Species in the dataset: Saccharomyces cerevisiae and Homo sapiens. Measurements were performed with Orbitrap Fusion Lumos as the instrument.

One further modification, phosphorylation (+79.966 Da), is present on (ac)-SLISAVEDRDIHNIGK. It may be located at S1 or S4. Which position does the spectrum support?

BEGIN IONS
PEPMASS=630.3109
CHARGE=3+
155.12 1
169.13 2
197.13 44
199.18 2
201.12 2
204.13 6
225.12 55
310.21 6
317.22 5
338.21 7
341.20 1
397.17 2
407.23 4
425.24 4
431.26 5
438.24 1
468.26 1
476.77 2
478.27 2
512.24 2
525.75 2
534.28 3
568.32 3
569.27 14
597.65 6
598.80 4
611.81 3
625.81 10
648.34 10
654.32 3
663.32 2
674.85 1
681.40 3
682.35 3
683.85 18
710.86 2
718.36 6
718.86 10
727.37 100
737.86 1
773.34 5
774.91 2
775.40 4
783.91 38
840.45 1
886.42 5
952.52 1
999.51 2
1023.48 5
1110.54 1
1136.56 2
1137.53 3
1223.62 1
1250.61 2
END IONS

Checked against y13 2+ at 727.37, y14 2+ at 783.91 and y15 2+ at 840.45: S1 fits, no fit for S4. S1 carries the modification: (ac)-S(ph)LISAVEDRDIHNIGK.

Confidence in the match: 99%
Interpreted peaks:
  727.37 y13 2+
  225.12 b2-H3PO4
  783.91 y14 2+
  683.85 y12 2+
  648.34 y11 2+
  718.86 y13-NH3 2+
  338.21 b3-H3PO4
  204.13 y2
  718.36 y13-H2O 2+
  597.65 parent-H3PO4 3+
  431.26 y4
  317.22 y3
  598.80 y10 2+
  775.40 y14-NH3 2+
  425.24 b4-H3PO4
  534.28 y9 2+
  568.32 y5
  681.40 y6
  774.91 y14-H2O 2+
  476.77 y8 2+
  201.12 internal-IS
  1223.62 b11-H3PO4
  737.86 b13-H3PO4 2+
  1110.54 b10-H3PO4
  674.85 y12-H2O 2+
  341.20 y6 2+
  840.45 y15 2+
  952.52 y8